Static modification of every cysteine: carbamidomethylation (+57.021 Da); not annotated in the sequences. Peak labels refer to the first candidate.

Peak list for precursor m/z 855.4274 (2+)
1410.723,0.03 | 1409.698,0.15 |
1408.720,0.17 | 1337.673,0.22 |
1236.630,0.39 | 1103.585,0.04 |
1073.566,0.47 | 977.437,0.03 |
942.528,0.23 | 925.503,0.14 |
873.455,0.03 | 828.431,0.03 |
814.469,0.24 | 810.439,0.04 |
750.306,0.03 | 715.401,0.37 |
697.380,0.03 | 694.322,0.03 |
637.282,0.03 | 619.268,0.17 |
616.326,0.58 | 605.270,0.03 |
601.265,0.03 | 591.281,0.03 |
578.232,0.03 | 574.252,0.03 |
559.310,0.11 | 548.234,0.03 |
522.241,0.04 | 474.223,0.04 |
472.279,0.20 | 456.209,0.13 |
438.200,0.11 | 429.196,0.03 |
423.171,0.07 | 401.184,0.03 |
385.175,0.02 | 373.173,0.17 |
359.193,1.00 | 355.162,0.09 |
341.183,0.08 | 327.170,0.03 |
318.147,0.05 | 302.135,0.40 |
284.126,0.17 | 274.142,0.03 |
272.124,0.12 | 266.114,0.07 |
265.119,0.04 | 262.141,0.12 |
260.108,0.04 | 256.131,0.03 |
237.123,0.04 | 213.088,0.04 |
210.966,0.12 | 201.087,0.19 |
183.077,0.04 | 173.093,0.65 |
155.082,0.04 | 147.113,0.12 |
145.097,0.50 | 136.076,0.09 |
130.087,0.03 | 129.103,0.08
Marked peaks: 147.113 [y1], 262.141 [y2], 359.193 [y3], 472.279 [y4], 559.310 [y5], 616.326 [y6], 715.401 [y7], 814.469 [y8], 942.528 [y9], 1073.566 [y10], 1236.630 [y11], 1337.673 [y12], 1408.720 [y13], 173.093 [b2], 302.135 [b3], 373.173 [b4], 474.223 [b5], 637.282 [b6], 129.103 [y1-H2O], 130.087 [y1-NH3], 341.183 [y3-H2O], 925.503 [y9-NH3], 155.082 [b2-H2O], 284.126 [b3-H2O], 355.162 [b4-H2O], 456.209 [b5-H2O], 619.268 [b6-H2O], 977.437 [b9-H2O], 145.097 [a2], 274.142 [a3], 183.077 [AE-H2O internal], 201.087 [AE internal], 213.088 [PD internal], 237.123 [TY-CO internal], 260.108 [MQ internal], 265.119 [TY internal], 272.124 [AEA internal], 423.171 [YMQ internal], 522.241 [YMQV internal], 136.076 [immonium Y]
Peptide call: TAEATYMQVVGSLPDK
Confidence: confident
Modifications: none | Chemical formula: C74H120N18O26S | Precursor mass error: +3.5 ppm | Matched intensity: 88% | Cleavages seen: 14 of 15 | From protein: Outer membrane efflux family protein (BruAb1_0954, Q57DG8) | Location: 206-221 | Neutral mass: 1708.840 Da | Stretches of unproven order: T1-A2

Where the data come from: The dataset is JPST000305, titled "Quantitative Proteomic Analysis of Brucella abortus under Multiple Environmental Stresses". In terms of species, the sample is from Brucella abortus. Sample conditions: strain: 104-M; material: cells. Digestion of the proteins employed trypsin. MS used: Q Exactive.